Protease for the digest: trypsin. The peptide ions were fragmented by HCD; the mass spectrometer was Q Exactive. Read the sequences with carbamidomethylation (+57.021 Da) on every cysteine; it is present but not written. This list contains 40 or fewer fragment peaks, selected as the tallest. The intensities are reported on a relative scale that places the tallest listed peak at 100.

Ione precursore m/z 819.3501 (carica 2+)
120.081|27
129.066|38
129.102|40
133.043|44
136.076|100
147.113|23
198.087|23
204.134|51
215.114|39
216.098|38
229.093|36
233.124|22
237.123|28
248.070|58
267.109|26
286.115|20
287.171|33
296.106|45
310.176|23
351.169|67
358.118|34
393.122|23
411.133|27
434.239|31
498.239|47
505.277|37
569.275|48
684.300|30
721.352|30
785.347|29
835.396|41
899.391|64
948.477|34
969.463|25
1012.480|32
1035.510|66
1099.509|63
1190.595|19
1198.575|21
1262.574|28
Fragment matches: 147.113 y1; 204.134 y2; 351.169 y3; 498.239 y4; 569.275 y5; 684.300 y6; 785.347 y7; 899.391 y8; 1012.480 y9; 1099.509 y10; 1262.574 y11; 129.066 b2; 216.098 b3; 129.102 y1-H2O; 287.171 y3-CH4SO; 434.239 y4-CH4SO; 505.277 y5-CH4SO; 721.352 y7-CH4SO; 835.396 y8-CH4SO; 948.477 y9-CH4SO; 1035.510 y10-CH4SO; 1198.575 y11-CH4SO; 198.087 b3-H2O; 358.118 b4-H2O; 248.070 internal SC; 393.122 internal SCY-H2O; 411.133 internal SCY; 120.081 imm F; 133.043 imm C(cam); 136.076 imm Y
Sequence: GASCYSLNTDAFM(+15.99)GK
Chance of being right: 99%
Theoretical neutral mass: 1636.6861 Da; Precursor error: -0.3 ppm; Cleavages seen: 13 of 14; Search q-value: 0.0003; Observed mass: 1636.686 Da; Residues whose order the peaks leave open: G1-A2